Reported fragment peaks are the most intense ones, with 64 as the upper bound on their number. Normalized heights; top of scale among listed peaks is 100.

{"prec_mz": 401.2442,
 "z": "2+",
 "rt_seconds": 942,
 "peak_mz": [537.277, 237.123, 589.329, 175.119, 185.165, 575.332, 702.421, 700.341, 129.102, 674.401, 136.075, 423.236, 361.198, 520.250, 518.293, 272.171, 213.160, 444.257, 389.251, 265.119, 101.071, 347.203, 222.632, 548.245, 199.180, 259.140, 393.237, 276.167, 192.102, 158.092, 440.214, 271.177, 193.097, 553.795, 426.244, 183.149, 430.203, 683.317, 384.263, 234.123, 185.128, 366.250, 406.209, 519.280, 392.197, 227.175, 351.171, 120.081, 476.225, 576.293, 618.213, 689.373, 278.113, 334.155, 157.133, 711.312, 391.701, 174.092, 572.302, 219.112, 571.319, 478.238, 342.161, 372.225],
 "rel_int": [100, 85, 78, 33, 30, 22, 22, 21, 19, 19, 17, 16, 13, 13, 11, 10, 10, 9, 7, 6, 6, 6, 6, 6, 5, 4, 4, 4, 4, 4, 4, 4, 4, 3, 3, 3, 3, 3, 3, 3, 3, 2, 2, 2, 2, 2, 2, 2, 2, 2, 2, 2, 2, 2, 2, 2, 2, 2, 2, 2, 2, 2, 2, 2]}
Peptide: VLAETIR
Confidence: 0.75
Other possibilities: VLAETLR 0.20
The sequence fits with Ile and with Leu.
Observed mass: 800.474 Da
Peaks accounted for, taking the likeliest candidate: 175.119 -> y1+ +R; 389.251 -> y3+ +TI; 518.293 -> y4+ +E; 589.329 -> y5+ +A; 702.421 -> y6+ +L; 213.160 -> b2+ +VL; 158.092 -> y1-NH3+; 271.177 -> y2-NH3+; 372.225 -> y3-NH3+; 571.319 -> y5-H2O+; 572.302 -> y5-NH3+; 185.165 -> a2+

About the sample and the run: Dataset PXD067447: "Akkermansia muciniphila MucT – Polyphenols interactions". Material from Akkermansia muciniphila ATCC BAA-835 was analysed. Experimental condition: strain: MucT (ATCC BAA-835); material: cells; medium: basal medium; treatment: vehicle control; time: 21 h. Digestion enzyme: trypsin. Setup: Orbitrap Exploris 480, HCD.